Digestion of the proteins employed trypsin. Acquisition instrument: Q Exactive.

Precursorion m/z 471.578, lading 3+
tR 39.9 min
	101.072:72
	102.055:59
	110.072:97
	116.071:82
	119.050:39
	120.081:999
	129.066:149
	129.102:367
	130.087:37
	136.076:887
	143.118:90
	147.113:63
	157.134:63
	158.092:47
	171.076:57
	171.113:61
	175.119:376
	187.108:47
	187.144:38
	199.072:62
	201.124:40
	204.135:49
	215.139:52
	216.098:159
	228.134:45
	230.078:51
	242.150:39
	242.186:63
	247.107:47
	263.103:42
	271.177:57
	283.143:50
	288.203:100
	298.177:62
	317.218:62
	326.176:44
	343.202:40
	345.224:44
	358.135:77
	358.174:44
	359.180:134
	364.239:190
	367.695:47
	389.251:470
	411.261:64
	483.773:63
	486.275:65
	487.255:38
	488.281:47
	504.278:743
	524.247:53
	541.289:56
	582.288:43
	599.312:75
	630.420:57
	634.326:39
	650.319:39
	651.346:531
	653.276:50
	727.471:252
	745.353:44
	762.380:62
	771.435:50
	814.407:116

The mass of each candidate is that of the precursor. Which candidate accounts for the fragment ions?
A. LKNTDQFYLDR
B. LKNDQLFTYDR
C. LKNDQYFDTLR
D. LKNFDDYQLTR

C, peptide LKNDQYFDTLR. b and y ions with a match: 3 for A, 5 for B, 11 for C and 4 for D.

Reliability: 99%
Assigned peaks: y1 at 175.119, y2 at 288.203, y3 at 389.251, y4 at 504.278, y5 at 651.346, y5(2+) at 326.176, y6 at 814.407, y10(2+) at 650.319, b2 at 242.186, b5 at 599.312, b6 at 762.380, y1-NH3 at 158.092, y2-NH3 at 271.177, y4-NH3 at 487.255, b5-NH3 at 582.288, b6-NH3 at 745.353, internal TL-CO at 187.144, internal TL at 215.139, internal ND at 230.078, internal FD at 263.103, internal NDQ at 358.135, internal KND at 358.174, imm. Q at 101.072, imm. F at 120.081, imm. Y at 136.076